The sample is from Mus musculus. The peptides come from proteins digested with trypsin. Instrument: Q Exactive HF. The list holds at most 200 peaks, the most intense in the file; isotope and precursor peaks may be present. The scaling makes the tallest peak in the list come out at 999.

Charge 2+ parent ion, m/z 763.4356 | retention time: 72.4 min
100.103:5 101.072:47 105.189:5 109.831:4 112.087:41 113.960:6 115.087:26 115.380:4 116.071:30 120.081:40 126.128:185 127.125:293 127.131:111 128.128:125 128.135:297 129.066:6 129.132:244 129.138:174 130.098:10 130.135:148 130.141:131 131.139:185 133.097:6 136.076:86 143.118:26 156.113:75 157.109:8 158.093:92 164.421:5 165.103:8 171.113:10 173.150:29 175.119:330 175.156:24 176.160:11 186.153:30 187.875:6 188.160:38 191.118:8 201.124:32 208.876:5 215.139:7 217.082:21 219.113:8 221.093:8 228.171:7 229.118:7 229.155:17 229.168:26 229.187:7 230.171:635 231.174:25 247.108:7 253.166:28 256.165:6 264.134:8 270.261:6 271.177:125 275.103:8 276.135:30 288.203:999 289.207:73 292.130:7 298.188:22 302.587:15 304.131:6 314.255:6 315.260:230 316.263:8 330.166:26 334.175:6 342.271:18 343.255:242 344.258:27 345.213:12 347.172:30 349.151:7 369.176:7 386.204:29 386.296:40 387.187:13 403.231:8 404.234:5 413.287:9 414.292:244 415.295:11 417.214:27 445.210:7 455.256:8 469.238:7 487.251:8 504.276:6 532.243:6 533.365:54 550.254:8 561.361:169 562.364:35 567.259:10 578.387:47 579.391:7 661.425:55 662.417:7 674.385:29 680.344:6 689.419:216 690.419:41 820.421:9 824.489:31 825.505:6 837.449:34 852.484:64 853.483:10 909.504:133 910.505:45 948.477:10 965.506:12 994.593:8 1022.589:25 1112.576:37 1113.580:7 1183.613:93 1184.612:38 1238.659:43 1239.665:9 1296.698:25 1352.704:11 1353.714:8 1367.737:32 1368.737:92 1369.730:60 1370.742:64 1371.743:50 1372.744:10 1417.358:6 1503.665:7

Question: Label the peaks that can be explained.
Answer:
175.119: y1
288.203: y2
403.231: y3
504.276: y4
674.385: y6
837.449: y7
965.506: y8
1112.576: y9
1183.613: y10
343.255: b1
414.292: b2
561.361: b3
689.419: b4
852.484: b5
909.504: b6
1022.589: b7
1238.659: b9
157.109: y1-H2O
158.093: y1-NH3
271.177: y2-NH3
386.204: y3-NH3
487.251: y4-NH3
820.421: y7-NH3
948.477: y8-NH3
315.260: a1
386.296: a2
533.365: a3
661.425: a4
824.489: a5
994.593: a7
143.118: internal-GI-CO
171.113: internal-GI
191.118: internal-AF-CO
201.124: internal-DL-CO
215.139: internal-IT
217.082: internal-TD
219.113: internal-AF
221.093: internal-YG
229.118: internal-DL
264.134: internal-QY-CO
276.135: internal-FQ
292.130: internal-QY
330.166: internal-ITD
334.175: internal-YGI
347.172: internal-AFQ
349.151: internal-QYG
387.187: internal-GITD
101.072: immonium Q
112.087: immonium R-NH3
120.081: immonium F
136.076: immonium Y
230.171: tag ion
126.128: reporter ion
127.125: reporter ion
127.131: reporter ion
128.128: reporter ion
128.135: reporter ion
129.132: reporter ion
129.138: reporter ion
130.135: reporter ion
130.141: reporter ion
131.139: reporter ion
231.174: tag ion M+1
289.207: y2 M+1
316.263: a1 M+1
344.258: b1 M+1
415.295: b2 M+1
562.364: b3 M+1
690.419: b4 M+1
853.483: b5 M+1
910.505: b6 M+1
1113.580: y9 M+1
1184.612: y10 M+1
1239.665: b9 M+1

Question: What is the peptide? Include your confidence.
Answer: {"(+229.16)-IAFQYGITDLR": "99%"}

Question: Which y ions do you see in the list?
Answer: y1, y2, y3, y4, y6, y7, y8, y9 and y10.

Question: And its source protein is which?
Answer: Myosin-binding protein C, fast-type (Mybpc2, Q5XKE0), residues 224 to 234 (shared; other genes: 1).